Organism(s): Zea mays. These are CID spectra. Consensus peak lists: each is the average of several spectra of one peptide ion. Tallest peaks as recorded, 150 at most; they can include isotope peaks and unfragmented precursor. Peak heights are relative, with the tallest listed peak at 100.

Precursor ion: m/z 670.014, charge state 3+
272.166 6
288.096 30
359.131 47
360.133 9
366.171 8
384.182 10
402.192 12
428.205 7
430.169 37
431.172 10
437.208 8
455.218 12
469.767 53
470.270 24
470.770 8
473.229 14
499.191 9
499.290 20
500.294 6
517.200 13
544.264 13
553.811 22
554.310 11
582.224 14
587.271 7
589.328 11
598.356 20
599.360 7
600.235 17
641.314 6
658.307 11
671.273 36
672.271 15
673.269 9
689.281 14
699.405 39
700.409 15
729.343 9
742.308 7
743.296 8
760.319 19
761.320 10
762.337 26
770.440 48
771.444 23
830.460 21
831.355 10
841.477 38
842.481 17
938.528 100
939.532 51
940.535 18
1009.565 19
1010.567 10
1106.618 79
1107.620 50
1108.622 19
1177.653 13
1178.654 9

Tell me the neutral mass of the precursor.
Subtract 1.00728 from the m/z and multiply the result by 3: 2007.020 Da.

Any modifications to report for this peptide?
Yes, as follows: acetylation on the N-terminus.

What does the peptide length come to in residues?
Residues: 21.

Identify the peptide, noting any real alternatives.
- (+42.01)-MNAASTAAAAPAPAATVQVPR (near certain, 99%)

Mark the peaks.
272.17 [y2], 499.29 [y4], 598.36 [y5], 699.41 [y6], 770.44 [y7], 841.48 [y8], 938.53 [y9], 469.77 [y9^2], 1009.57 [y10], 1106.62 [y11], 553.81 [y11^2], 1177.65 [y12], 589.33 [y12^2], 288.10 [b2], 359.13 [b3], 430.17 [b4], 517.20 [b5], 689.28 [b7], 760.32 [b8], 831.36 [b9], 499.19 [b5-H2O], 600.24 [b6-H2O], 742.31 [b8-H2O], 743.30 [b8-NH3], 360.13 [b3 iso1], 431.17 [b4 iso1], 470.27 [y9^2 iso1], 470.77 [y9^2 iso2], 500.29 [y4 iso1], 554.31 [y11^2 iso1], 599.36 [y5 iso1], 700.41 [y6 iso1], 761.32 [b8 iso1], 771.44 [y7 iso1], 842.48 [y8 iso1], 939.53 [y9 iso1], 940.54 [y9 iso2], 1010.57 [y10 iso1], 1107.62 [y11 iso1], 1108.62 [y11 iso2], 1178.65 [y12 iso1]

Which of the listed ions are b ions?
b2, b3, b4, b5, b7, b8 and b9.